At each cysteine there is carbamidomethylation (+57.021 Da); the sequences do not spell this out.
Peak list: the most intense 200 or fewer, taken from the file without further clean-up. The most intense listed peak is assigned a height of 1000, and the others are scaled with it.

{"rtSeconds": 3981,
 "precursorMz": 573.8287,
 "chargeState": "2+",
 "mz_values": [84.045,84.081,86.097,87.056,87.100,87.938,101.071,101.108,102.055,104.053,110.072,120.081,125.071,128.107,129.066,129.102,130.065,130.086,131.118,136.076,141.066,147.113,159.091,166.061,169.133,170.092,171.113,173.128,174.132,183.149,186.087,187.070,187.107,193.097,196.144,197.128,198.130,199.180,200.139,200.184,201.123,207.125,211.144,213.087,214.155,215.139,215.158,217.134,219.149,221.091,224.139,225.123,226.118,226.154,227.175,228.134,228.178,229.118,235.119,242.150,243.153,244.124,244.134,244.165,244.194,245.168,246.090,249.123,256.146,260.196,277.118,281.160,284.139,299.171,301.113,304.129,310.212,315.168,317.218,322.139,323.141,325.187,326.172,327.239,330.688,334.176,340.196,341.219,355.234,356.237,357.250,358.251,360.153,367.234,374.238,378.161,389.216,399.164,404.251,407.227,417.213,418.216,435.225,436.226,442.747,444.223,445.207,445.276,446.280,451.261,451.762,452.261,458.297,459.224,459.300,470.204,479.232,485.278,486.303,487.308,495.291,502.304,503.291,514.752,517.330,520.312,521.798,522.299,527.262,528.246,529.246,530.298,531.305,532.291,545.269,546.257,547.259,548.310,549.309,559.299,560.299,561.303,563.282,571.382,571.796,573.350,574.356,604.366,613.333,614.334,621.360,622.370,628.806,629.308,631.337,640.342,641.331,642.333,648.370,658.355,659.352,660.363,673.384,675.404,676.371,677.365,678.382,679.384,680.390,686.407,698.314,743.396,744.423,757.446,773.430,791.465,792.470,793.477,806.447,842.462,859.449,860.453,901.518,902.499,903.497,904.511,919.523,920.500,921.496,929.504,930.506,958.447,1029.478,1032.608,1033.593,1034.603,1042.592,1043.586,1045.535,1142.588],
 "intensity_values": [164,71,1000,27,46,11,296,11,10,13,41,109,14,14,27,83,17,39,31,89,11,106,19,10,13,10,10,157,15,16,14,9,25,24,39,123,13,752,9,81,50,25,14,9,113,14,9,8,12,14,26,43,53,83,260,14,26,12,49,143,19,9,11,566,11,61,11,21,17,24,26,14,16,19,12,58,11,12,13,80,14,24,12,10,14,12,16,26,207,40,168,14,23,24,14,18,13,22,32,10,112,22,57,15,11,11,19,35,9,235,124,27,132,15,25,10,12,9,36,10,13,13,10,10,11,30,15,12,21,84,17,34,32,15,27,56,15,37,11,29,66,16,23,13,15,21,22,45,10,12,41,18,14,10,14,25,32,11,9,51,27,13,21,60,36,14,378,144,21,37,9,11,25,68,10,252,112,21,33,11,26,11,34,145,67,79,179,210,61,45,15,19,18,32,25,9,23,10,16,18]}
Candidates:
1) IINMASLSGLK (very strong, 99%)
Elemental formula: C50H91N13O15S
Explained intensity: 26%
Taxon: Segatella baroniae
Measured neutral mass: 1145.643 Da
Stretches of unproven order: none
Annotated peaks:
147.113	y1
260.196	y2
317.218	y3
404.251	y4
517.330	y5
604.366	y6
675.404	y7
806.447	y8
227.175	b2
341.219	b3
129.102	y1-H2O
130.086	y1-NH3
199.180	a2
84.081	Imm-K-NH3
86.097	Imm-L/I
87.056	Imm-N
101.108	Imm-K
104.053	Imm-M
87.100	Imm-L/I 13C
200.184	a2 13C
228.178	b2 13C
Likely also present: LLQIGYTLPK (2+, m/z 573.35): y2 244.165, b3 355.234, y3 357.250, y4 458.297, y5 621.360, y6 678.382, y7 791.465, y8 919.523, y9 1032.608

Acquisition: Derived from Segatella baroniae B14. Conditions of this sample: strain: B14; material: cells; medium: M2-B. Digestion: trypsin. Fragmentation by HCD; spectra measured on Q Exactive HF.